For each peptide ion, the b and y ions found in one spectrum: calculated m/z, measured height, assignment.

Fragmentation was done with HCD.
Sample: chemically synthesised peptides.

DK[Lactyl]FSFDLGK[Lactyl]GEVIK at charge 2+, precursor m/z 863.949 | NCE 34
    147.113[176] <y1+>
    260.197[120] <y2+>
    316.150[999] <b2+>
    359.265[103] <y3+>
    463.219[342] <b3+>
    488.308[67] <y4+>
    545.329[325] <y5+>
    550.251[43] <b4+>
    745.445[105] <y6+>
    802.467[431] <y7+>
    812.346[27] <b6+>
    915.551[269] <y8+>
    1030.578[263] <y9+>
    1177.646[231] <y10+>
    1264.678[391] <y11+>
    1411.747[302] <y12+>

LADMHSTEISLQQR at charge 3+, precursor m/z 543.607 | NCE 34
    175.119[336] <y1+>
    185.128[129] <b2+>
    272.664[38] <y4++>
    300.155[57] <b3+>
    303.178[141] <y2+>
    431.236[517] <y3+>
    443.192[32] <b8++>
    543.250[48] <b10++>
    544.320[416] <y4+>
    568.255[60] <b5+>
    599.812[165] <y10++>
    631.352[999] <y5+>
    655.287[36] <b6+>
    665.333[41] <y11++>
    722.846[61] <y12++>
    744.436[251] <y6+>
    756.334[53] <b7+>
    758.365[121] <y13++>
    873.479[121] <y7+>
    885.377[271] <b8+>
    974.527[196] <y8+>
    998.461[42] <b9+>
    1061.559[394] <y9+>
    1198.617[42] <y10+>

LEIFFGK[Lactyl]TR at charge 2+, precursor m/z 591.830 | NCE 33
    175.119[92] <y1+>
    243.134[896] <b2+>
    276.167[37] <y2+>
    340.690[15] <y5++>
    356.218[134] <b3+>
    414.224[18] <y6++>
    503.286[12] <b4+>
    533.304[493] <y4+>
    680.373[833] <y5+>
    827.441[999] <y6+>
    940.525[639] <y7+>
    1069.568[134] <y8+>

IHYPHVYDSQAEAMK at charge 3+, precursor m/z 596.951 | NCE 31
    147.113[999] <y1+>
    239.620[4] <y4++>
    251.150[625] <b2+>
    275.139[20] <y5++>
    278.153[170] <y2+>
    324.666[428] <b5++>
    339.168[147] <y6++>
    349.190[163] <y3+>
    374.200[159] <b6++>
    382.684[10] <y7++>
    414.214[408] <b3+>
    440.197[76] <y8++>
    455.732[89] <b7++>
    478.233[32] <y4+>
    511.266[52] <b4+>
    513.246[65] <b8++>
    549.270[221] <y5+>
    620.791[17] <b10++>
    639.793[268] <y11++>
    648.325[150] <b5+>
    656.309[20] <b11++>
    677.329[30] <y6+>
    720.831[100] <b12++>
    747.394[32] <b6+>
    764.361[152] <y7+>
    769.851[117] <y13++>
    879.388[316] <y8+>
    910.457[26] <b7+>
    1025.484[8] <b8+>
    1042.451[339] <y9+>
    1112.516[7] <b9+>
    1141.519[68] <y10+>
    1278.578[16] <y11+>

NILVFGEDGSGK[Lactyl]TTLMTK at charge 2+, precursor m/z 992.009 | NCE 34
    147.113[398] <y1+>
    228.134[977] <b2+>
    248.160[110] <y2+>
    341.218[999] <b3+>
    379.201[113] <y3+>
    440.287[168] <b4+>
    694.380[100] <y6+>
    894.496[93] <y7+>
    1210.598[230] <y11+>
    1339.641[133] <y12+>
    1396.662[297] <y13+>
    1543.731[355] <y14+>

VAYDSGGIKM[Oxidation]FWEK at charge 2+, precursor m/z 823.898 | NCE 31
    147.113[237] <y1+>
    171.113[63] <b2+>
    276.155[146] <y2+>
    334.176[21] <b3+>
    449.203[4] <b4+>
    462.235[52] <y3+>
    499.262[42] <y7++>
    556.284[1] <y9++>
    593.257[167] <b6+>
    650.278[169] <b7+>
    657.313[14] <y11++>
    686.324[5] <b12++>
    738.845[5] <y12++>
    763.362[48] <b8+>
    997.518[312] <y7+>
    1038.492[27] <b10+>
    1054.539[999] <y8+>
    1500.683[4] <b13+>

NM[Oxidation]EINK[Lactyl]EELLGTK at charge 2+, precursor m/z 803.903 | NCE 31
    147.113[396] <y1+>
    248.160[173] <y2+>
    262.086[999] <b2+>
    305.182[737] <y3+>
    391.128[653] <b3+>
    395.221[46] <y7++>
    418.266[271] <y4+>
    504.212[146] <b4+>
    531.350[250] <y5+>
    552.301[33] <y9++>
    608.843[21] <y10++>
    660.393[233] <y6+>
    680.327[143] <b11++>
    789.435[201] <y7+>
    818.371[59] <b6+>
    989.551[388] <y8+>
    1076.456[83] <b8+>
    1103.594[716] <y9+>
    1189.541[67] <b9+>
    1216.678[226] <y10+>
    1345.721[271] <y11+>
    1460.694[25] <b12+>